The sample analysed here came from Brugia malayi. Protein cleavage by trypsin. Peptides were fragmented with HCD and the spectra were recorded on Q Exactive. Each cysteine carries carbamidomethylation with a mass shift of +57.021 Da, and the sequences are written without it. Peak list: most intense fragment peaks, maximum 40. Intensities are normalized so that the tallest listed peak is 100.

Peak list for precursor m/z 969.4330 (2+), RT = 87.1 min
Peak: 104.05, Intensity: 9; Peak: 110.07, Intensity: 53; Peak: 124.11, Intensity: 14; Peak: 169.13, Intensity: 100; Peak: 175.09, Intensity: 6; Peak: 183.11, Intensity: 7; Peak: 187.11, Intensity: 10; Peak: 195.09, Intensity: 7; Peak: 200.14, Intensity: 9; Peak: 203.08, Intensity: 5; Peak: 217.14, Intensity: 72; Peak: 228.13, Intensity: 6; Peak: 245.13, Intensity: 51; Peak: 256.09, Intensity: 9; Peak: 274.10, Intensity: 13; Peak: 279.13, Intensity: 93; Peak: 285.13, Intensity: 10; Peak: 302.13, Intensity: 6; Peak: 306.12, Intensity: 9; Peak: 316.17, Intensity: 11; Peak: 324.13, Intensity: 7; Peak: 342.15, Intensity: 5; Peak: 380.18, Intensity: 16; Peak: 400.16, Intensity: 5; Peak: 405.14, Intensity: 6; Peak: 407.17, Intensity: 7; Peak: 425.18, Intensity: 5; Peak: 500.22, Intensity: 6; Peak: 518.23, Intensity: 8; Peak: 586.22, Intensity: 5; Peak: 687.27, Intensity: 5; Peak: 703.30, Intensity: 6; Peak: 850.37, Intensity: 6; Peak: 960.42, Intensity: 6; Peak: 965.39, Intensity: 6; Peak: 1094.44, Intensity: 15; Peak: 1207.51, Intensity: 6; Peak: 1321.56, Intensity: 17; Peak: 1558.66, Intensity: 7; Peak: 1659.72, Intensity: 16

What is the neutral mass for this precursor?
Result 1936.851 Da; calc: (m/z − 1.00728) × 2.

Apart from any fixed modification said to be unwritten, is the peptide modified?
Nope.

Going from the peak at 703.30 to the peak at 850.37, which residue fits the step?
The residue matching the gap of 147.07 is phenylalanine (F), residue mass 147.07.

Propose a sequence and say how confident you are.
1) LMASDVNLEDFHGETPY, confident

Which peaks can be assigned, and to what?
[(104.05, "imm M"), (110.07, "imm H"), (175.09, "internal MA-CO"), (195.09, "internal HG"), (200.14, "internal NL-CO"), (203.08, "internal MA"), (217.14, "a2"), (228.13, "internal NL"), (245.13, "b2"), (256.09, "internal ASD-H2O"), (274.10, "internal ASD"), (279.13, "y2"), (285.13, "internal FH"), (302.13, "internal SDV"), (306.12, "internal HGE-H2O"), (316.17, "b3"), (324.13, "internal HGE"), (342.15, "internal FHG"), (380.18, "y3"), (400.16, "internal DFH"), (405.14, "internal MASD"), (425.18, "internal HGET"), (500.22, "b5-H2O"), (518.23, "b5"), (703.30, "y6"), (850.37, "y7"), (960.42, "parent-H2O(2+)"), (965.39, "y8"), (1094.44, "y9"), (1207.51, "y10"), (1321.56, "y11"), (1558.66, "b14"), (1659.72, "b15")]

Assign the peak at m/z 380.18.
It is y3 at m/z 380.18: the last 3 residues (TPY), charge 1+.